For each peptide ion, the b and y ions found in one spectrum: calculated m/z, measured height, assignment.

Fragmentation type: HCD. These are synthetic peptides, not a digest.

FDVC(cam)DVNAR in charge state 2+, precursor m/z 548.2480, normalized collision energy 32
1) 175.119 ... 7 (y1+)
2) 246.156 ... 4 (y2+)
3) 263.103 ... 48 (b2+)
4) 360.199 ... 12 (y3+)
5) 362.171 ... 6 (b3+)
6) 367.666 ... 8 (y6++)
7) 417.200 ... 4 (y7++)
8) 459.267 ... 28 (y4+)
9) 574.294 ... 45 (y5+)
10) 734.325 ... 100 (y6+)
11) 833.393 ... 47 (y7+)
12) 948.420 ... 30 (y8+)

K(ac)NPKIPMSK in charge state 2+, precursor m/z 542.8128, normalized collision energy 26
1) 147.113 ... 25 (y1+)
2) 234.145 ... 20 (y2+)
3) 285.156 ... 58 (b2+)
4) 360.724 ... 2 (b6++)
5) 365.185 ... 3 (y3+)
6) 400.739 ... 11 (y7++)
7) 457.760 ... 17 (y8++)
8) 462.238 ... 57 (y4+)
9) 510.303 ... 6 (b4+)
10) 575.322 ... 11 (y5+)
11) 623.388 ... 32 (b5+)
12) 703.417 ... 3 (y6+)
13) 800.470 ... 100 (y7+)
14) 851.481 ... 17 (b7+)
15) 914.513 ... 19 (y8+)
16) 938.513 ... 9 (b8+)

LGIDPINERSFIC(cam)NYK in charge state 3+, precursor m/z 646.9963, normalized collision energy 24
1) 147.113 ... 1 (y1+)
2) 171.113 ... 11 (b2+)
3) 284.197 ... 6 (b3+)
4) 399.224 ... 20 (b4+)
5) 584.250 ... 2 (y4+)
6) 608.793 ... 1 (y9++)
7) 665.814 ... 3 (y10++)
8) 722.356 ... 3 (y11++)
9) 770.882 ... 100 (y12++)
10) 828.396 ... 62 (y13++)
11) 884.938 ... 17 (y14++)
12) 913.449 ... 46 (y15++)

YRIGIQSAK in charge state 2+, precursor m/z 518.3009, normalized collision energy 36
1) 147.113 ... 100 (y1+)
2) 218.150 ... 42 (y2+)
3) 302.184 ... 5 (b5++)
4) 305.182 ... 35 (y3+)
5) 320.172 ... 15 (b2+)
6) 366.214 ... 12 (b6++)
7) 409.730 ... 7 (b7++)
8) 433.241 ... 8 (y4+)
9) 490.277 ... 22 (b4+)
10) 546.325 ... 3 (y5+)
11) 603.361 ... 78 (b5+)
12) 716.430 ... 18 (y7+)
13) 731.420 ... 57 (b6+)
14) 818.452 ... 52 (b7+)
15) 889.489 ... 40 (b8+)